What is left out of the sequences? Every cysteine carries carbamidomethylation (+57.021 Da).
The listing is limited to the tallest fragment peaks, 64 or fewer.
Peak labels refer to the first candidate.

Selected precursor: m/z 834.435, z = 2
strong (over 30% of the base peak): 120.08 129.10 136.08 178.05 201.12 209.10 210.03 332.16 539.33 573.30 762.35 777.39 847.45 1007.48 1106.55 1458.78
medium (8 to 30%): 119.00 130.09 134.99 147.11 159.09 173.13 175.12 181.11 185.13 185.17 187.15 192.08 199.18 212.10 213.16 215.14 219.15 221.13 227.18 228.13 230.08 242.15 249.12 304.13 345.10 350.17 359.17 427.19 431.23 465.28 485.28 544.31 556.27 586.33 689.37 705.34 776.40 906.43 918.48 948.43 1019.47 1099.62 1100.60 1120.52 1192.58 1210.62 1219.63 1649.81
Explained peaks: immonium F at 120.08 | y1-H2O at 129.10 | y1-NH3 at 130.09 | y1 at 147.11 | a2 at 221.13 | b2 at 249.12 | b3-H2O at 332.16 | b3 at 350.17 | internal FPN at 359.17 | internal PNNT at 427.19 | b4-H2O at 431.23 | b5-H2O at 544.31 | y5-NH3 at 556.27 | y5 at 573.30 | y7 at 777.39 | y8 at 906.43 | y9 at 1007.48 | y10 at 1106.55 | y11 at 1219.63
Proposed peptide: TFTVLVTEGFPNNTK, 99%
Modified residues: none | Explained intensity: 39% | Bonds covered: 9 of 14 | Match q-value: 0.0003 | Protein match: Translation initiation factor eIF2B subunit beta (GCD7, P32502) | Protein's organism: Saccharomyces cerevisiae

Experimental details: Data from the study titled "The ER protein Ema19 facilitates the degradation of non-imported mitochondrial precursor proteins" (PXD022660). Species listed for the study: Chlamydomonas reinhardtii and Saccharomyces cerevisiae. The sample: material: cell lysate; medium: full medium with 2% glucose; extract: GFP-Trap co-immunoprecipitation, on-bead tryptic digest. enzyme=trypsin. Analysis was carried out on Q Exactive HF. Processing: isotope clusters collapsed and converted to charge 1; other peaks left as measured.